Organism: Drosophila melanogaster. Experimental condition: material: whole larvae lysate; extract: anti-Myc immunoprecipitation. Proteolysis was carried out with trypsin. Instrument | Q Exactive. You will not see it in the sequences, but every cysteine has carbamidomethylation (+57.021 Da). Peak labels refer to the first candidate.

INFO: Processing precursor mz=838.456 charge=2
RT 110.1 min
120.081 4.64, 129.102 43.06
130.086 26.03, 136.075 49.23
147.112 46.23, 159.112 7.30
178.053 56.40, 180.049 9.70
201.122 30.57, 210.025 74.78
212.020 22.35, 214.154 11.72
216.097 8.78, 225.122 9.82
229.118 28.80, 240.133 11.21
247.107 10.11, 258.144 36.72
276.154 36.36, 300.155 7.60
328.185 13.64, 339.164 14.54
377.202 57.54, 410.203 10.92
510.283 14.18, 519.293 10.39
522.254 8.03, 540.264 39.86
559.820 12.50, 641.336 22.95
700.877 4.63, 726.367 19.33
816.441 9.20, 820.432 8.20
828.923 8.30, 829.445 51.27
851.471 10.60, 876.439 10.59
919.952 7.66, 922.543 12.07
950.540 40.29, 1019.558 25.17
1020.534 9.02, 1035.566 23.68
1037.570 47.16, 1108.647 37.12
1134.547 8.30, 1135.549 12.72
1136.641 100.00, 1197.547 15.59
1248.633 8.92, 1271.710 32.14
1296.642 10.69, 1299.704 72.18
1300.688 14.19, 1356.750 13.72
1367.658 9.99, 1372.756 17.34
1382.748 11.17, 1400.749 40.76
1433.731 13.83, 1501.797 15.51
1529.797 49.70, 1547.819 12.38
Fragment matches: 147.112 -> y1 +K, 276.154 -> y2 +E, 377.202 -> y3 +T, 540.264 -> y4 +Y, 726.367 -> y6 +SV, 1035.566 -> y9 +PLV, 300.155 -> b3 +[Acetyl]-SLG, 641.336 -> b6 +NAR, 851.471 -> b8 +PL, 950.540 -> b9 +V, 1037.570 -> b10 +S, 519.293 -> b10(2+), 1136.641 -> b11 +V, 1299.704 -> b12 +Y, 1400.749 -> b13 +T, 700.877 -> b13(2+), 1529.797 -> b14 +E, 129.102 -> y1-H2O, 130.086 -> y1-NH3, 258.144 -> y2-H2O, 522.254 -> y4-H2O, 225.122 -> b2-H2O, 1019.558 -> b10-H2O, 510.283 -> b10-H2O(2+), 559.820 -> b11-H2O(2+), 1382.748 -> b13-H2O, 922.543 -> a9, 1108.647 -> a11, 1271.710 -> a12, 1372.756 -> a13, 1501.797 -> a14, 829.445 -> precursor-H2O(2+), 136.075 -> Y immonium
Rank 1: [Acetyl]-SLGNARPLVSVYTEK
Chance of being right: 99%
Runners-up: none in contention
PTMs: acetylation on the N-terminus | Molecular formula: C74H122N20O24 | Bond coverage: 9 of 14 | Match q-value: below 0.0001